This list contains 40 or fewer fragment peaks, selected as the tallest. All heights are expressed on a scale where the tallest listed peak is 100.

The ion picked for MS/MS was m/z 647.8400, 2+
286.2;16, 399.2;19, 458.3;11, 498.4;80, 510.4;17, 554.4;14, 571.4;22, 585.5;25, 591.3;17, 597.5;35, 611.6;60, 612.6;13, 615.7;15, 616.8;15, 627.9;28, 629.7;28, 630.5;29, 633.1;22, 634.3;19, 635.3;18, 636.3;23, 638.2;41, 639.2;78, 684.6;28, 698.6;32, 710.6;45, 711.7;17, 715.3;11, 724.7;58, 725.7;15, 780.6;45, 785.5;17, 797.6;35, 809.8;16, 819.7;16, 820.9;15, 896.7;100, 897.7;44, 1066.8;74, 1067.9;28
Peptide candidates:
* DIGLWLSSEFK (firm)
Modified residues: none
Monoisotopic mass: 1293.6605 Da
Precursor mass error: +3.8 ppm
Bond coverage: 6 of 10
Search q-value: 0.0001
Protein: ATP-dependent 6-phosphofructokinase (PFK, D8QW81)
Observed mass: 1293.665 Da
Ions assigned: 286.2 b3, 399.2 b4, 510.4 y4, 585.5 b5, 597.5 y5, 639.2 precursor-H2O++, 698.6 b6, 710.6 y6, 711.7 y6 isotope, 785.5 b7, 896.7 y7, 897.7 y7 isotope, 1066.8 y9, 1067.9 y9 isotope

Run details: Sampled organism(s): Selaginella moellendorffii. Conditions of this sample: run type: fraction series; material: green tissue; extract: native protein extract, size exclusion chromatography; fraction: SEC fraction 20. Peptides were generated by digestion with trypsin. Spectra from Orbitrap Fusion Lumos. MS2 resolution: low (0.5 m/z tolerance).